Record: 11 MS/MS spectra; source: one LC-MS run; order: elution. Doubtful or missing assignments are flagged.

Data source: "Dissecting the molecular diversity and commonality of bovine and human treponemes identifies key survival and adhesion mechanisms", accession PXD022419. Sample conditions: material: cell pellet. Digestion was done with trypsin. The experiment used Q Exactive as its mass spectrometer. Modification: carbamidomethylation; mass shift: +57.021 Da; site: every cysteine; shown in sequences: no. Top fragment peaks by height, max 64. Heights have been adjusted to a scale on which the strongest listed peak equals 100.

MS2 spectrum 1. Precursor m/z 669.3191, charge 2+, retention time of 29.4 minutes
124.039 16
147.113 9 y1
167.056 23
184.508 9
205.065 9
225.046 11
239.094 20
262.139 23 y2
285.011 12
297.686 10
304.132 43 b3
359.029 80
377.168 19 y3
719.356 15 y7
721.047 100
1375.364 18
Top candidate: VGM[Oxidation]VTDAGTIDDK
How sure: 0.90

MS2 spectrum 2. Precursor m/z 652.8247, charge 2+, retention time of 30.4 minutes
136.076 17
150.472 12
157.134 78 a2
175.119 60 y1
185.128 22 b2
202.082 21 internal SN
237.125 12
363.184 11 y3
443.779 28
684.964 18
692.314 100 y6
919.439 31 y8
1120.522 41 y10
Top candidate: ALSNNLNNTGMR
How sure: 0.90

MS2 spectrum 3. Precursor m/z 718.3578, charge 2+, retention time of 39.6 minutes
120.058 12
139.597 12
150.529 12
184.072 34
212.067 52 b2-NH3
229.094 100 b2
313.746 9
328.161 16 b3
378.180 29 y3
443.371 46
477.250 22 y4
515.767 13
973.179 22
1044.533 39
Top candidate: NNVANSLM[Oxidation]VVCAK
How sure: 0.90

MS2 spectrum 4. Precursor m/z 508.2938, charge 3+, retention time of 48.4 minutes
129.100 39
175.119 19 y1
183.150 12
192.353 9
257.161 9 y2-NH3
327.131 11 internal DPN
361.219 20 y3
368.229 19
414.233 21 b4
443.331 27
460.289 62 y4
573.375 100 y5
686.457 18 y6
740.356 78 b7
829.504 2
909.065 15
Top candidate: KLGDPNDPLLVSVR
How sure: 0.99

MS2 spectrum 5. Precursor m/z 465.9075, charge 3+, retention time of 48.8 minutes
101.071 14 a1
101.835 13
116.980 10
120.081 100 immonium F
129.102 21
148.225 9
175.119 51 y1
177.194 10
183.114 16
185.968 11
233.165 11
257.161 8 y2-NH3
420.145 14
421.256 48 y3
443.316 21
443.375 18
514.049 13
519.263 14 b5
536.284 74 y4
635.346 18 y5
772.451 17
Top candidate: QFSGVGGQVDFVR
How sure: 0.90

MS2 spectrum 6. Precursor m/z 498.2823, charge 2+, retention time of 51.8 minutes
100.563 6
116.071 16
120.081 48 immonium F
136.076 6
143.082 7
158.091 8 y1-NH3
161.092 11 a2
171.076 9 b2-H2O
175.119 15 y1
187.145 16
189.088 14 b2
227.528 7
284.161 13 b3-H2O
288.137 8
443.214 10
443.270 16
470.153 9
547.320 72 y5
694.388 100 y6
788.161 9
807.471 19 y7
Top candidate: STIFSALTR
How sure: 0.99

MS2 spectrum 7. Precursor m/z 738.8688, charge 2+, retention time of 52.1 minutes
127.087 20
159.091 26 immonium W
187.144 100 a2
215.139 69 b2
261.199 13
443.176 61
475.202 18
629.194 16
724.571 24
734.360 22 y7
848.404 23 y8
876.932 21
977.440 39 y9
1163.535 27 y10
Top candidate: TIVWENTGAGSWR
How sure: 0.90

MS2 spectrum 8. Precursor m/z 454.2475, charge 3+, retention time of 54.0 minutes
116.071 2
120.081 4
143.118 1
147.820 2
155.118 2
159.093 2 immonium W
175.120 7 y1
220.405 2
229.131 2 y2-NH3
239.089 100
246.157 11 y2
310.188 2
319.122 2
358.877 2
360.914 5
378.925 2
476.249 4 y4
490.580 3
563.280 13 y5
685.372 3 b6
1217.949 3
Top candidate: KDWLAALSTEAR
How sure: 0.90

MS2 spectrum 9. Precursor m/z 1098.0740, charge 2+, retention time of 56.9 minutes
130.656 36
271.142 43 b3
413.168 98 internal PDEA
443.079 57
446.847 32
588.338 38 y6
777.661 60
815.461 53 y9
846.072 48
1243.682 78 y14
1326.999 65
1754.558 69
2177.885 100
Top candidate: GVNPDEAVAVGAATQGGILGGDVK
How sure: 0.60

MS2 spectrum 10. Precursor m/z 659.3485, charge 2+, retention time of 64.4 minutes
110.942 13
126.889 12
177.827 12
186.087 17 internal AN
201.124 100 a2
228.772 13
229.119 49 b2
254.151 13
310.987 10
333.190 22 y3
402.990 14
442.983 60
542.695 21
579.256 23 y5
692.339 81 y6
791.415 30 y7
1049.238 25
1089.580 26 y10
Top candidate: DIANLVLMDSAR
How sure: 0.90

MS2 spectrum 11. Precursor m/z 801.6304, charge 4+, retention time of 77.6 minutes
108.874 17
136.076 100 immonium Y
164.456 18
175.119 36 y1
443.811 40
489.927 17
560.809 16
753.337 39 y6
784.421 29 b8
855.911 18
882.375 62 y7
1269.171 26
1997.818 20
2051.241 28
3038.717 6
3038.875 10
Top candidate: VGKDGVIDVGEAQTMETVTEYVEGMQFDR
How sure: 0.60